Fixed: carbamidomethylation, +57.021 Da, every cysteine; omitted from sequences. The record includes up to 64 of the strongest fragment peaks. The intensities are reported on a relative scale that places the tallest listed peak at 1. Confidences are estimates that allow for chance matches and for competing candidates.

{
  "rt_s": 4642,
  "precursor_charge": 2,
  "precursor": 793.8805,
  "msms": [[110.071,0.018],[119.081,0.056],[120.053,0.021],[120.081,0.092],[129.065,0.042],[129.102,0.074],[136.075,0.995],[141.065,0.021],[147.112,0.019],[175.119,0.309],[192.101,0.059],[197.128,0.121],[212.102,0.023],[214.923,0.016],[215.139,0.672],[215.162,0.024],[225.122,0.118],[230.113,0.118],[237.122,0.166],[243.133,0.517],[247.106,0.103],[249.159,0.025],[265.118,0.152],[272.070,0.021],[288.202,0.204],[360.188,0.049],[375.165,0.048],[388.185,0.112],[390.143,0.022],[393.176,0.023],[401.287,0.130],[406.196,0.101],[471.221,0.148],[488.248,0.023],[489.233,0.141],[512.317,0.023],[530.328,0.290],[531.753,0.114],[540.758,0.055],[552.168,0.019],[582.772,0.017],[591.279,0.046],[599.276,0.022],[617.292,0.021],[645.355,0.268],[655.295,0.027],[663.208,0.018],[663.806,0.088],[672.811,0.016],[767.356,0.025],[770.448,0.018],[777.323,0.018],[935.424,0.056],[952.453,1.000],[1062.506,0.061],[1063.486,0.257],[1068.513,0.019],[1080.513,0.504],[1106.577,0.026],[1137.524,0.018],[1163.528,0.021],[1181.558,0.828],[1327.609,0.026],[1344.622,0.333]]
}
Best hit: ELYTQCFDEIIR [near certain, 99%]
PTMs: only the fixed ones
Formula: C70H107N17O23S
Calculated monoisotopic mass: 1585.7446 Da
Precursor error: +1.1 ppm
Share of listed intensity explained: 89%
Cleavages seen: 9 of 11
Precursor neutral mass: 1585.746 Da
Order taken from the database: E1-L2, C6-F7
Fragment assignments:
120.081	imm(F)
136.075	imm(Y)
175.119	y1+
212.102	internal-TQ-H2O
215.139	a2+
225.122	b2-H2O+
230.113	internal-TQ
237.122	internal-YT-CO
243.133	b2+
247.106	internal-YT-H2O
265.118	internal-YT
288.202	y2+
375.165	internal-YTQ-H2O
388.185	b3-H2O+
390.143	internal-TQC
393.176	internal-YTQ
401.287	y3+
406.196	b3+
489.233	b4-H2O+
512.317	y4-H2O+
530.328	y4+
531.753	y8-H2O++
540.758	y8++
582.772	y9-NH3++
591.279	y9++
617.292	b5-H2O+
645.355	y5+
663.806	y10-H2O++
672.811	y10++
777.323	b6-H2O+
935.424	y7-NH3+
952.453	y7+
1062.506	y8-H2O+
1063.486	y8-NH3+
1080.513	y8+
1181.558	y9+
1344.622	y10+

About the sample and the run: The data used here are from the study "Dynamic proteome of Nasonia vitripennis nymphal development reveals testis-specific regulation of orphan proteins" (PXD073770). Sample source (organism): Nasonia vitripennis. The protein sample was treated with trypsin for digestion. The instrument was Q Exactive HF.